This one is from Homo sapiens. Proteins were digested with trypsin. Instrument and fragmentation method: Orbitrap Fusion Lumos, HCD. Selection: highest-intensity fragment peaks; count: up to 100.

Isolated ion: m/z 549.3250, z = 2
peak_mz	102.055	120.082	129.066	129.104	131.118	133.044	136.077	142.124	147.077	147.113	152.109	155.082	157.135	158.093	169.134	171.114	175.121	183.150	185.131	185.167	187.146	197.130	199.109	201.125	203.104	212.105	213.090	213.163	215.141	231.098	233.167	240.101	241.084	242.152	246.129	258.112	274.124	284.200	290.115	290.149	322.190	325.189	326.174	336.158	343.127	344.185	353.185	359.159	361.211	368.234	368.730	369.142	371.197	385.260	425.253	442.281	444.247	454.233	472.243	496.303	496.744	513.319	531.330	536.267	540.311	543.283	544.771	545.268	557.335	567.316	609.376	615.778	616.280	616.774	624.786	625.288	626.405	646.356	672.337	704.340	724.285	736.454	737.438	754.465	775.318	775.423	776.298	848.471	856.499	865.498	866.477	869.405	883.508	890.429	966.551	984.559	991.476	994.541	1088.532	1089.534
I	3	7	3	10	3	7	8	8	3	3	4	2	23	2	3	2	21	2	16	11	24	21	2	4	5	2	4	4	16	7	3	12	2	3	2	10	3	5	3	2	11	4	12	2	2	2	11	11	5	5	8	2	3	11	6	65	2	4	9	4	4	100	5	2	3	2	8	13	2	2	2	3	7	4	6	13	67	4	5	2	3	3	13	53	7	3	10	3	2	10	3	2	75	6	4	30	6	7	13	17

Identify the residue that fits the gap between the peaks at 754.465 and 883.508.
A difference of 129.043 is observed; it matches glutamate (E), residue mass 129.043.

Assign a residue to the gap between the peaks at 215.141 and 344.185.
For a gap of 129.044, the match is glutamate (E), with residue mass 129.043.

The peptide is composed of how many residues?
The peptide has 10 residues.

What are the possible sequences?
LTEQLAGPLR (confidence 99%)

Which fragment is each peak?
175.121 y1 | 385.260 y3 | 442.281 y4 | 513.319 y5 | 626.405 y6 | 754.465 y7 | 883.508 y8 | 984.559 y9 | 215.141 b2 | 344.185 b3 | 472.243 b4 | 158.093 y1-NH3 | 368.234 y3-NH3 | 425.253 y4-NH3 | 609.376 y6-NH3 | 737.438 y7-NH3 | 865.498 y8-H2O | 866.477 y8-NH3 | 966.551 y9-H2O | 197.130 b2-H2O | 326.174 b3-H2O | 454.233 b4-H2O | 567.316 b5-H2O | 187.146 a2 | 444.247 a4 | 129.066 internal AG | 155.082 internal GP | 203.104 internal TE-CO | 213.090 internal TE-H2O | 231.098 internal TE | 240.101 internal EQ-H2O | 242.152 internal QL | 258.112 internal EQ | 353.185 internal EQL-H2O | 359.159 internal TEQ | 371.197 internal EQL | 102.055 immonium E
Probable second peptide in the scan: AIVIC[Carbamidomethyl]PTDEDLKDR [z=3] - 185.131 b2 | 284.200 b3 | 290.149 y2 | 531.330 y4 | 646.356 y5 | 890.429 y7 | 991.476 y8 | 1088.532 y9